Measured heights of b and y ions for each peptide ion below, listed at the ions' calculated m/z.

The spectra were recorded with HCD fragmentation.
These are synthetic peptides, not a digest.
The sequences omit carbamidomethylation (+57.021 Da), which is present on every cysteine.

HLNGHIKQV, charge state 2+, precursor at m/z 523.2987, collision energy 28
> 246.145 43 (y2)
> 251.150 54 (b2)
> 374.240 26 (y3)
> 400.730 28 (b7^2)
> 464.759 100 (b8^2)
> 559.274 26 (b5)
> 672.358 56 (b6)
> 795.447 35 (y7)
> 800.453 40 (b7)

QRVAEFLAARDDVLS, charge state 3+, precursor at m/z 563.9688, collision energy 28
> 106.050 14 (y1)
> 219.134 8 (y2)
> 285.167 1 (b2)
> 292.661 1 (b5^2)
> 366.195 2 (b6^2)
> 422.737 2 (b7^2)
> 455.272 1 (b4)
> 458.256 1 (b8^2)
> 571.825 1 (b10^2)
> 584.315 3 (b5)
> 629.339 2 (b11^2)
> 686.852 61 (b12^2)
> 703.370 1 (y13^2)
> 704.357 1 (y6)
> 731.383 7 (b6)
> 736.386 100 (b13^2)
> 775.394 3 (y7)
> 792.928 42 (b14^2)
> 844.468 1 (b7)
> 846.432 5 (y8)
> 915.505 1 (b8)
> 959.516 1 (y9)

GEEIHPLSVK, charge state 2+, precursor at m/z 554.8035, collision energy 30
> 147.113 29 (y1)
> 187.071 41 (b2)
> 246.181 7 (y2)
> 316.114 53 (b3)
> 333.213 12 (y3)
> 340.708 13 (y6^2)
> 397.250 15 (y7^2)
> 429.198 8 (b4)
> 432.217 4 (b8^2)
> 446.297 9 (y4)
> 461.771 20 (y8^2)
> 543.350 100 (y5)
> 566.257 35 (b5)
> 680.409 52 (y6)
> 776.394 7 (b7)
> 793.493 14 (y7)
> 863.426 9 (b8)
> 922.536 17 (y8)
> 962.494 8 (b9)

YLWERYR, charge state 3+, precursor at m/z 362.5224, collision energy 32
> 175.119 17 (y1)
> 247.645 21 (y3^2)
> 277.155 1 (b2)
> 312.167 12 (y4^2)
> 338.182 11 (y2)
> 405.206 100 (y5^2)
> 461.748 87 (y6^2)
> 494.283 2 (y3)
> 623.326 4 (y4)
> 748.378 1 (b5)
> 809.405 2 (y5)

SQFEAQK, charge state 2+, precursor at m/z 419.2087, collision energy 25
> 147.113 6 (y1)
> 216.098 43 (b2)
> 275.171 4 (y2)
> 311.663 1 (y5^2)
> 346.208 12 (y3)
> 363.166 3 (b3)
> 375.693 3 (y6^2)
> 475.251 12 (y4)
> 492.209 1 (b4)
> 563.246 1 (b5)
> 622.320 100 (y5)
> 691.305 1 (b6)
> 750.378 1 (y6)